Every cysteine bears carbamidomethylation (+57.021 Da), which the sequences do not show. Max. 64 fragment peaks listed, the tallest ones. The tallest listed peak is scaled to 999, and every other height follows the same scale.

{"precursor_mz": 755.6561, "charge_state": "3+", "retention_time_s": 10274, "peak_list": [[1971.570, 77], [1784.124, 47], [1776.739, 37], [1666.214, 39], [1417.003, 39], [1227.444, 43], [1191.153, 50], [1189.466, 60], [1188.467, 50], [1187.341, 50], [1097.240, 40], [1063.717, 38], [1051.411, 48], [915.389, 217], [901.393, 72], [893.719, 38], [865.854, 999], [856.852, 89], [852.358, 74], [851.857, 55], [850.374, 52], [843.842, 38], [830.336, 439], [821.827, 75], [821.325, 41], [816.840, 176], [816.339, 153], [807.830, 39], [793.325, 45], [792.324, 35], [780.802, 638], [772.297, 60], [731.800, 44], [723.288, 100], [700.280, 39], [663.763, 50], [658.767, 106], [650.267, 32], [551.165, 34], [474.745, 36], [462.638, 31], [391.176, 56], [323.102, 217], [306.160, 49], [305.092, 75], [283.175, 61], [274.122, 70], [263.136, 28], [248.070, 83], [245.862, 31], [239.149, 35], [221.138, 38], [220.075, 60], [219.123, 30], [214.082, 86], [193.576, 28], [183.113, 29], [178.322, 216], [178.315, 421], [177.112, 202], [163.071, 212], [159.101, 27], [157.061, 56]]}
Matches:
  FWGFHDCTHQEDVAVICSG [confident, 99%]
Modified residues: only the fixed ones
Molecular formula: C99H137N27O31S2
Monoisotopic mass: 2263.9415 Da
Share of listed intensity explained: 56%
Bond coverage: 11 of 18
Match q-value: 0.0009
Source protein: CD5 antigen-like (CD5L, O43866)
Location: 329-347
Taxon: Homo sapiens
Observed mass: 2263.946 Da
Fragment matches:
- b14 2+, 865.854
- b12 2+, 780.802
- b13 2+, 830.336
- y3, 323.102
- b15 2+, 915.389
- y2, 163.071
- b10 2+, 658.767
- b11 2+, 723.288
- b14-H2O 2+, 856.852
- int CS, 248.070
- b13-NH3 2+, 821.827
- y3-H2O, 305.092
- int IC, 274.122
- int CS-CO, 220.075
- b9 isotope, 1189.466
- b3, 391.176
- b9, 1188.467
- a2, 306.160
- b8, 1051.411
- b13-H2O 2+, 821.325

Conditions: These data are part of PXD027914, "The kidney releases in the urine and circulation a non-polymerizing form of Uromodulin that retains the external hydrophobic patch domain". Source species: Homo sapiens. Sample details: method: Orbitrap Fusion Lumos, trypsin digest, EThcD. Cleaved with trypsin. Ion dissociation was performed by HCD.